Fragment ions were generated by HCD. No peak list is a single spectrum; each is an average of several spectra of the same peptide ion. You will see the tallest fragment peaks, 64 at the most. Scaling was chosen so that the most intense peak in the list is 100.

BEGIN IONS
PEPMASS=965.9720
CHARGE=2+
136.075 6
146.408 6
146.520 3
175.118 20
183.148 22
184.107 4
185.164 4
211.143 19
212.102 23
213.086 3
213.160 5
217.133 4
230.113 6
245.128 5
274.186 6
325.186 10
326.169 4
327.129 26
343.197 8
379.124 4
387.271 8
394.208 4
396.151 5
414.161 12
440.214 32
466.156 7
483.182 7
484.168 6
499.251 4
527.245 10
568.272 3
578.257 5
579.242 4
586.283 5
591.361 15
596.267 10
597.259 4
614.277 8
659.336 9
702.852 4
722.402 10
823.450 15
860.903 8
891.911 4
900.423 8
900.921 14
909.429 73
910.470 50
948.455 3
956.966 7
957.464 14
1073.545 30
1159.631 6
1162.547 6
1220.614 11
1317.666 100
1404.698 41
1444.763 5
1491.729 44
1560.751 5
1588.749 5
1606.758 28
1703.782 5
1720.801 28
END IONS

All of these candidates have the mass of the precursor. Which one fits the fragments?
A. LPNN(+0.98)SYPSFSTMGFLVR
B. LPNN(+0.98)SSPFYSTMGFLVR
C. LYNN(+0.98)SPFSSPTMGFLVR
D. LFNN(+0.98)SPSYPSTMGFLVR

B, which is LPNN(+0.98)SSPFYSTMGFLVR. Matched ions (b and y): 18 for A, 22 for B, 7 for C and 8 for D.

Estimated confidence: highly likely, 95%
Other contenders: LPN(+0.98)NSSPFYSTMGFLVR (less likely, 5%)
Peak assignments (best match): imm. Y (136.08), y(1) (175.12), a(2) (183.15), internal PN-CO (184.11), internal LV-CO (185.16), b(2) (211.14), internal PN (212.10), internal LV (213.16), internal PF-CO (217.13), internal PF (245.13), y(2) (274.19), b(3) (325.19), internal PNN(+0.98) (327.13), y(3) (387.27), internal PNN(+0.98)S (414.16), b(4) (440.21), a(5) (499.25), b(5) (527.25), a(6) (586.28), y(5) (591.36), b(6)-H2O (596.27), b(6) (614.28), y(11) 2+ (659.34), y(12) 2+ (702.85), y(6) (722.40), y(7) (823.45), y(15) 2+ (860.90), y(16)-H2O 2+ (900.42), y(16)-NH3 2+ (900.92), y(16) 2+ (909.43), precursor-H2O 2+ (956.97), precursor-NH3 2+ (957.46), y(9) (1073.55), y(10) (1220.61), y(11) (1317.67), y(12) (1404.70), y(13) (1491.73), y(14)-H2O (1588.75), y(14) (1606.76), y(15)-NH3 (1703.78), y(15) (1720.80)